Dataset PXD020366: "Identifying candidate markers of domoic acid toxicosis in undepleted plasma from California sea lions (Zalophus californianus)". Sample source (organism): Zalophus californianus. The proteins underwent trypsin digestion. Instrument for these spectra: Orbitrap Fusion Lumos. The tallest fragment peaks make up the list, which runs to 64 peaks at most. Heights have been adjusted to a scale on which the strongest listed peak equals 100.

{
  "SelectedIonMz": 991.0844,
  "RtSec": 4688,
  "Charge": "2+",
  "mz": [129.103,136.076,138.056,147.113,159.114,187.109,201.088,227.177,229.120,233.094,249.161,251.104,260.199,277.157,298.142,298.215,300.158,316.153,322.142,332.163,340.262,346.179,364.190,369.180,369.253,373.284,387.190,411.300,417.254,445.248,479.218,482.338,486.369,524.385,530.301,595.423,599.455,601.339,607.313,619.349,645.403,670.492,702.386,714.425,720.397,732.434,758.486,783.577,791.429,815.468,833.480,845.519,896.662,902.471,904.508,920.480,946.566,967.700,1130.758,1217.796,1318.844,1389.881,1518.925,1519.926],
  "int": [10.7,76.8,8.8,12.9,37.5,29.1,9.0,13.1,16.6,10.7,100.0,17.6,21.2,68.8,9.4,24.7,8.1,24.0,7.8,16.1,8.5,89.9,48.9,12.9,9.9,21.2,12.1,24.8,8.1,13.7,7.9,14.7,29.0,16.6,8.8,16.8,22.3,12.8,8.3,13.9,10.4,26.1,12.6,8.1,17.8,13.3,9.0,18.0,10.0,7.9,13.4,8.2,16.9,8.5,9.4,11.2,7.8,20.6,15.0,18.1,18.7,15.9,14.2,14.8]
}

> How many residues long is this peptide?
Length: 18 residues.

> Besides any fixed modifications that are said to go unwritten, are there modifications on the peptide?
No reportable modification.

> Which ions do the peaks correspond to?
147.11 (y1); 260.20 (y2); 373.28 (y3); 486.37 (y4); 599.46 (y5); 670.49 (y6); 783.58 (y7); 896.66 (y8); 967.70 (y9); 1130.76 (y10); 1217.80 (y11); 1318.84 (y12); 1389.88 (y13); 1518.93 (y14); 277.16 (b2); 364.19 (b3); 129.10 (y1-H2O); 346.18 (b3-H2O); 445.25 (b4-H2O); 249.16 (a2); 159.11 (internal SV-CO); 187.11 (internal SV); 201.09 (internal EA); 227.18 (internal LL); 229.12 (internal VE); 233.09 (internal YS-H2O); 251.10 (internal YS); 298.14 (internal SVE-H2O); 298.22 (internal ALL); 300.16 (internal VEA); 316.15 (internal SVE); 322.14 (internal SYA); 340.26 (internal LLL); 369.25 (internal ALLA); 387.19 (internal SVEA); 411.30 (internal LLAL); 479.22 (internal YSVE); 136.08 (imm Y); 1519.93 (y14 isotope)

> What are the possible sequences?
LYSVEATSYALLALLLLK [secure]

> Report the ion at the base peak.
For m/z 249.161, the assignment is a2: the first 2 residues (LY), charge 1+, minus CO.

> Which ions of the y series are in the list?
y1, y2, y3, y4, y5, y6, y7, y8, y9, y10, y11, y12, y13 and y14.

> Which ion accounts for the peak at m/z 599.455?
The peak at m/z 599.455 is assigned to y5, which represents the last 5 residues (LLLLK), charge 1+.